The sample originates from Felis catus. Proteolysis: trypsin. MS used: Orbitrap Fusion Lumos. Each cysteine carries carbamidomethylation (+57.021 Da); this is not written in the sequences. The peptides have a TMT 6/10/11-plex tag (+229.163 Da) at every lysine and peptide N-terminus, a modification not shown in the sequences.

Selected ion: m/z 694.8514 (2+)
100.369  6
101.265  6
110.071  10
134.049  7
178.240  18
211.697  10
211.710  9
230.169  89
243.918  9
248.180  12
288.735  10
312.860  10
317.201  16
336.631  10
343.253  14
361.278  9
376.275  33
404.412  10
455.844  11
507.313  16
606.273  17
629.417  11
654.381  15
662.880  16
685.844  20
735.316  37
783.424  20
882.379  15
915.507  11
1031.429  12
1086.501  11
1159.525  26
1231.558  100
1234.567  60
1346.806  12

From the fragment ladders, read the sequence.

The precursor, m/z 694.8514 with charge state 2+, has neutral mass 1387.688 Da.

y ladder from the C-terminus, baseline water + proton = 19.018:
y1 376.275: +357.257 = K(+229.16)
y2 507.313: +131.038 = M
y3 654.381: +147.068 = F
y4 783.424: +129.043 = E
Remainder from the last y ion to MH+: 605.27 = a stretch that the mass alone does not identify

b ladder, read from the N-terminal end, beginning with a proton (1.007):
b1 317.201: +316.194 = S with the terminal +229.16
b3 606.273: +289.072 = a gap that fits C(+57.02) + E (order open)
b4 735.316: +129.043 = E
b5 882.379: +147.063 = F
Step from the last b ion to MH+ less water: 488.31 = a gap that fits K(+229.16) + M (order open)

Together the steps give S{289.072}EFMK, with each open stretch written as its mass.

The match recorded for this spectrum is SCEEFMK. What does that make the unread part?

The gap of 289.072 is C[Carbamidomethyl]E, calculated 289.073.
The peptide's calculated mass is 1387.688 Da.

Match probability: 99%
Labelled peaks: 376.275 = y1+, 507.313 = y2+, 654.381 = y3+, 783.424 = y4+, 317.201 = b1+, 606.273 = b3+, 735.316 = b4+, 882.379 = b5+, 685.844 = precursor-H2O++, 230.169 = whole tag